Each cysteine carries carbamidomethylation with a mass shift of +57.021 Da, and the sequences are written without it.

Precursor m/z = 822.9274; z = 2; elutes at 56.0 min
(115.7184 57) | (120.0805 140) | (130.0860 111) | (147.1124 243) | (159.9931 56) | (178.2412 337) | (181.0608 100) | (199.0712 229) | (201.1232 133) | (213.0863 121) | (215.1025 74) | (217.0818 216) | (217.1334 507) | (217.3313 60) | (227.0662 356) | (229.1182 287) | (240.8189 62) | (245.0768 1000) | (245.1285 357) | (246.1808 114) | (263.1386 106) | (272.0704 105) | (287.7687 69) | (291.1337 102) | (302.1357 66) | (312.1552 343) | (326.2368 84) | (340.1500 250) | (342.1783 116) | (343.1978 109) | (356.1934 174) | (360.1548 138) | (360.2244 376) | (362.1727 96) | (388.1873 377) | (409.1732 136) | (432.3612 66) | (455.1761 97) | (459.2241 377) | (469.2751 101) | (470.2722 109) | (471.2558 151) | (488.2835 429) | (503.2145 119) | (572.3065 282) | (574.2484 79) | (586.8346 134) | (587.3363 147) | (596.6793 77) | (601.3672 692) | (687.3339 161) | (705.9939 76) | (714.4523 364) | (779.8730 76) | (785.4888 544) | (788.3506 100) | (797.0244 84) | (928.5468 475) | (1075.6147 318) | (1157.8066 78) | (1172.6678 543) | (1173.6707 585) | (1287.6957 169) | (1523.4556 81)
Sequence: EDIDPFE[Methyl]AIIQNVK, 0.90
Mods: methylation on E7; Calculated mass: 1643.8407 Da; Matched intensity: 81%; Bonds covered: 12 of 13; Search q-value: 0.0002; Neutral mass: 1643.840 Da
Assignments: 245.0768 (b2); 601.3672 (y5); 1173.6707 (y10 M+1); 785.4888 (y7); 1172.6678 (y10); 217.1334 (PF-CO internal); 928.5468 (y8); 488.2835 (y4); 388.1873 (PFE[Methyl] internal); 459.2241 (PFE[Methyl]A internal); 360.2244 (y3); 714.4523 (y6); 245.1285 (PF internal); 227.0662 (b2-H2O); 1075.6147 (y9); 229.1182 (DI internal); 572.3065 (PFE[Methyl]AI internal); 340.1500 (b3-H2O); 147.1124 (y1); 217.0818 (a2); 356.1934 (IQN internal); 1287.6957 (y11); 471.2558 (y4-NH3); 587.3363 (y10^2+ M+1); 120.0805 (imm(F)); 360.1548 (DPF internal); 586.8346 (y10^2+); 201.1232 (DI-CO internal); 213.0863 (DP internal); 503.2145 (DPFE[Methyl] internal); 342.1783 (QNV internal); 246.1808 (y2); 130.0860 (y1-NH3); 470.2722 (y4-H2O); 343.1978 (y3-NH3); 263.1386 (FE[Methyl]-CO internal); 291.1337 (FE[Methyl] internal); 469.2751 (IIQN internal); 455.1761 (b4-H2O); 362.1727 (FE[Methyl]A internal); 215.1025 (E[Methyl]A internal)

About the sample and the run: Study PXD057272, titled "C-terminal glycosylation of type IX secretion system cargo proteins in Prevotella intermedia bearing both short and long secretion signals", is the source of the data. Species: Prevotella intermedia ATCC 25611 = DSM 20706. Sample conditions: strain: ATCC 25611; medium: brain-heart infusion and tryptic soy broth with hemin, vitamin K and cysteine; time: 24 h growth. Digested with trypsin. Spectrometer: Orbitrap Fusion Lumos.